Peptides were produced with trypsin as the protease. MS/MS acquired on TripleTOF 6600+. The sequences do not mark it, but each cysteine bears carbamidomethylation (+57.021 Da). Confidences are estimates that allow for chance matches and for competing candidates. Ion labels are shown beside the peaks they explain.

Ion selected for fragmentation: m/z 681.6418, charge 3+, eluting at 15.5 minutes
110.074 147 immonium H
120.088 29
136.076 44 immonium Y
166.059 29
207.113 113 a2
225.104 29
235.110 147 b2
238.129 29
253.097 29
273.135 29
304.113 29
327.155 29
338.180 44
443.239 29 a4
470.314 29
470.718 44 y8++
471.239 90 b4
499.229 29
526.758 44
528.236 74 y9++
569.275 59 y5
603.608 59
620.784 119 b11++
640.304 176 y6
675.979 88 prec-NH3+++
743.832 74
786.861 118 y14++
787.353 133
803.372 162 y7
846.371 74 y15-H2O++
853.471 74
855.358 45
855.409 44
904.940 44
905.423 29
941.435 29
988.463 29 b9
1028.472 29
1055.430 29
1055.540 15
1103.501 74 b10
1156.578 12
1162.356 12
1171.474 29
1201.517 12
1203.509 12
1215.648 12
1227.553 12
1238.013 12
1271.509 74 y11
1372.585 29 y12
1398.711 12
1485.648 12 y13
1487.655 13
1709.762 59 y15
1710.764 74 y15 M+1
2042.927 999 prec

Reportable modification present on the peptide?
Negative.

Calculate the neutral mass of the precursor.
Mass (neutral) 2041.904 Da, computed as (m/z − 1.00728) × 3.

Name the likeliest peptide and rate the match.
SFVHSITTDDHYASYGSR [99%]

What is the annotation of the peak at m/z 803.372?
Peak m/z 803.372 -> y7: the last 7 residues (YASYGSR), charge 1+.